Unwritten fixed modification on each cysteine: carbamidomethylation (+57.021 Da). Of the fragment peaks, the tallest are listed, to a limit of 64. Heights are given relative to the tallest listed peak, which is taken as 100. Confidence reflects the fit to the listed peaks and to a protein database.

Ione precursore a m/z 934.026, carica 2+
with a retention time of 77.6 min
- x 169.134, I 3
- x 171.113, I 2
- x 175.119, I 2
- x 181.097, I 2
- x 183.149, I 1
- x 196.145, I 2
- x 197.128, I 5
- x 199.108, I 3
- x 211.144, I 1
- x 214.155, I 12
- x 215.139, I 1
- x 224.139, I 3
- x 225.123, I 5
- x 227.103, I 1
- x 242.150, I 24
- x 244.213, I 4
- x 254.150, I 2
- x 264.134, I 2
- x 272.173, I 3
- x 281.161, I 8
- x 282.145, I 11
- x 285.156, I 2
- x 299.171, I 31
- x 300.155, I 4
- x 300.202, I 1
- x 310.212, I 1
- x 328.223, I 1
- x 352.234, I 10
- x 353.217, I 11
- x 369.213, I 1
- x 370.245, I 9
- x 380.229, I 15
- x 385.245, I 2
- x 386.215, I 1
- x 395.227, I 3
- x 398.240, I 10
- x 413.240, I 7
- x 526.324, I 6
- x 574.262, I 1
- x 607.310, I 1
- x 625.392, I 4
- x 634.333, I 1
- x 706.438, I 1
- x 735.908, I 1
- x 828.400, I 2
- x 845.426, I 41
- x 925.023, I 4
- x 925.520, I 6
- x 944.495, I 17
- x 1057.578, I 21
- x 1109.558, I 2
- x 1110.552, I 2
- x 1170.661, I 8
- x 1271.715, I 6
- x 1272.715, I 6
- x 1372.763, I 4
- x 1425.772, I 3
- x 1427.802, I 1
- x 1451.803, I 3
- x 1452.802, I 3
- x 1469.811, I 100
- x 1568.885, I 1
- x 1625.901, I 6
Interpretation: QLGVPTTIIVPNFTNPR
ID confidence: almost certain
PTMs: none
Calculated monoisotopic mass: 1866.0363 Da
Explained intensity: 88%
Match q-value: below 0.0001
Protein: Threonine dehydratase, putative (EHI_049910, C4LUI9)
Position in protein: 119-135
Measured neutral mass: 1866.037 Da
Residues the ladder does not order: Q1-L2, P11-N12, F13-T14
Peak identities:
m/z 1469.811: y13
m/z 845.426: y7
m/z 299.171: b3
m/z 242.150: b2
m/z 1057.578: y9
m/z 944.495: y8
m/z 380.229: b4-H2O
m/z 214.155: a2
m/z 282.145: b3-NH3
m/z 398.240: b4
m/z 370.245: a4
m/z 281.161: b3-H2O
m/z 1170.661: y10
m/z 413.240: int. PTTI
m/z 1625.901: y15
m/z 925.520: parent-NH3++
m/z 526.324: int. PTTII
m/z 1272.715: y11 isotope
m/z 1271.715: y11
m/z 197.128: int. VP
m/z 225.123: b2-NH3
m/z 925.023: parent-H2O++
m/z 1372.763: y12
m/z 300.155: int. PTT
m/z 625.392: int. PTTIIV
m/z 199.108: int. PT
m/z 224.139: b2-H2O
m/z 272.173: y2
m/z 1452.802: y13-H2O isotope
m/z 1451.803: y13-H2O
m/z 169.134: int. VP-CO
m/z 828.400: y7-NH3
m/z 254.150: int. GVP
m/z 171.113: int. LG
m/z 175.119: y1
m/z 181.097: int. PT-H2O
m/z 386.215: y3
m/z 310.212: int. IVP
m/z 215.139: int. TI
m/z 574.262: int. PNFTN
m/z 1568.885: y14
m/z 634.333: y5
m/z 328.223: int. TII

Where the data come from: Species sampled: Entamoeba histolytica HM-1:IMSS. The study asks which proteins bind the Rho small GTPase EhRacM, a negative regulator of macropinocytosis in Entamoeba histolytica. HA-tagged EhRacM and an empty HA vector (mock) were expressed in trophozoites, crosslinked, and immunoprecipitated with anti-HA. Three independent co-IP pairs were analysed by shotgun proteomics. Sample details: strain: HM-1:IMSS; material: trophozoites; genotype: HA-EhRacM overexpression; treatment: DSP crosslinking; medium: BIS medium; extract: anti-HA co-immunoprecipitation eluate. Enzyme used for proteolysis: trypsin. Instrument used: Orbitrap Fusion Lumos.